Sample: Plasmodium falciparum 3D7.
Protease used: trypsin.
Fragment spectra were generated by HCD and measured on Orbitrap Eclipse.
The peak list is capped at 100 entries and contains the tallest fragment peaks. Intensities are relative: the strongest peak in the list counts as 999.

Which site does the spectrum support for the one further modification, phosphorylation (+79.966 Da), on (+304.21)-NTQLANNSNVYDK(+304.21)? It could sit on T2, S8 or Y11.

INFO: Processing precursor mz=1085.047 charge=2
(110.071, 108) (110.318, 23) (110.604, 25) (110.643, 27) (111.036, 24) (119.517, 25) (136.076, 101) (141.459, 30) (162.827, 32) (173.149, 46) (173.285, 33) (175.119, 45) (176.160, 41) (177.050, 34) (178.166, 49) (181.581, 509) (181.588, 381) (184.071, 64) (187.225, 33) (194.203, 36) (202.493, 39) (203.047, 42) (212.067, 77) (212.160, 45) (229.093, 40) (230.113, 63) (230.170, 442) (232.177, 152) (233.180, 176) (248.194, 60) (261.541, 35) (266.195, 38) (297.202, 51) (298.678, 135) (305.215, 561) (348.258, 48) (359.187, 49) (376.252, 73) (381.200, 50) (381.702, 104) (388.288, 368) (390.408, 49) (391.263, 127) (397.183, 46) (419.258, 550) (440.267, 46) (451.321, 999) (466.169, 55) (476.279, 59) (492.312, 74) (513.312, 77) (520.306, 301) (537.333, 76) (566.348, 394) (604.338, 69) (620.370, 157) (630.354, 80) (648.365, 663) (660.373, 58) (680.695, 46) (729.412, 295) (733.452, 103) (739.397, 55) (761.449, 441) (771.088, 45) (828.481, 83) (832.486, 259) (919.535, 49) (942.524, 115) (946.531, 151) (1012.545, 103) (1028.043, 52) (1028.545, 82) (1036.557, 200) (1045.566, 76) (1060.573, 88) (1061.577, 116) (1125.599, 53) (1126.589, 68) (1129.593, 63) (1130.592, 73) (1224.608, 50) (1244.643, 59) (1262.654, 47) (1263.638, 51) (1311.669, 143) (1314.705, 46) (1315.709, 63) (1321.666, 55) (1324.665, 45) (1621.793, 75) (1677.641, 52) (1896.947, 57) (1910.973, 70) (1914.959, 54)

The assignment to S8 agrees with y3 at 729.412, y4 at 828.481 and y5 at 942.524, while the assignment to Y11 does not. b2 at 520.306, b3 at 648.365 and b4 at 761.449: consistent with S8, not with T2. The modified residue is S8: (+304.21)-NTQLANNS(+79.97)NVYDK(+304.21).

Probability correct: 99%
Identified fragments:
- 451.321: y1
- 566.348: y2
- 729.412: y3
- 828.481: y4
- 942.524: y5
- 419.258: b1
- 520.306: b2
- 648.365: b3
- 761.449: b4
- 832.486: b5
- 946.531: b6
- 1060.573: b7
- 630.354: b3-H2O
- 1129.593: b8-H3PO4
- 391.263: a1
- 492.312: a2
- 620.370: a3
- 733.452: a4
- 229.093: internal NN
- 230.113: internal TQ
- 136.076: immonium Y
- 305.215: tag ion
- 1061.577: b7 iso1
- 1130.592: b8-H3PO4 iso1